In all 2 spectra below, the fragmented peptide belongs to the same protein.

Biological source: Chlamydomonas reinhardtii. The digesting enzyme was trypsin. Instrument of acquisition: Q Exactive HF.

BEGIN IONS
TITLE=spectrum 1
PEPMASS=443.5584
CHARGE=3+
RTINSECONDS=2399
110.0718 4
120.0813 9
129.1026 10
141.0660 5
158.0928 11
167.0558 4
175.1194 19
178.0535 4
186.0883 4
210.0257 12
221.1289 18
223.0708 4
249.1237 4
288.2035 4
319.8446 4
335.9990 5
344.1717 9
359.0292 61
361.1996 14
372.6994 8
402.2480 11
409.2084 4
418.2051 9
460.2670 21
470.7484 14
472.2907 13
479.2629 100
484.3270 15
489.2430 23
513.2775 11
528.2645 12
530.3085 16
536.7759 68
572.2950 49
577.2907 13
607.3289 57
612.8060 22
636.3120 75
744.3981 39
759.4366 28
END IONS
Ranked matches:
  NAADGRHFVWR (firm)
Interpreted peaks: y1 175.1194 | y2 361.1996 | y3 460.2670 | y5 744.3981 | y5²⁺ 372.6994 | y7²⁺ 479.2629 | y8²⁺ 536.7759 | y9²⁺ 572.2950 | b2 186.0883 | y2-NH3 344.1717 | y7-NH3²⁺ 470.7484 | y8-NH3²⁺ 528.2645 | a2 158.0928 | imm(H) 110.0718 | imm(F) 120.0813

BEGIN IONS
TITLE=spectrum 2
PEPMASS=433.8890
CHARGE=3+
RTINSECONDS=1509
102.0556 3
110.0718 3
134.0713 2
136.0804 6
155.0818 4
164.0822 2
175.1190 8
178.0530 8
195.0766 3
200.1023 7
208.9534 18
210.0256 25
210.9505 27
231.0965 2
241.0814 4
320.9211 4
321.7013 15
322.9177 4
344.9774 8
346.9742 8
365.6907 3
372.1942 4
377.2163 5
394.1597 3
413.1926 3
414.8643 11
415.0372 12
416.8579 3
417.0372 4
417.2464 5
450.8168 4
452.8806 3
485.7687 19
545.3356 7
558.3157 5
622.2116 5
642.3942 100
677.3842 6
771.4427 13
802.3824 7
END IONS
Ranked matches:
  EEAGAAEPKLER (firm)
Interpreted peaks: y1 175.1190 | y3 417.2464 | y4 545.3356 | y5 642.3942 | y5²⁺ 321.7013 | y6 771.4427 | y9²⁺ 485.7687 | y6-H2O²⁺ 377.2163 | b2-H2O 241.0814 | a1 102.0556 | a2 231.0965 | int. AGA 200.1023

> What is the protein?
DUF1365-domain-containing protein (CHLRE_06g269300v5, A0A2K3DN87).

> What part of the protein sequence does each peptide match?
EEAGAAEPKLER (78-89), NAADGRHFVWR (338-348).

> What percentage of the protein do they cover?
6% coverage, from 23 of 359 residues.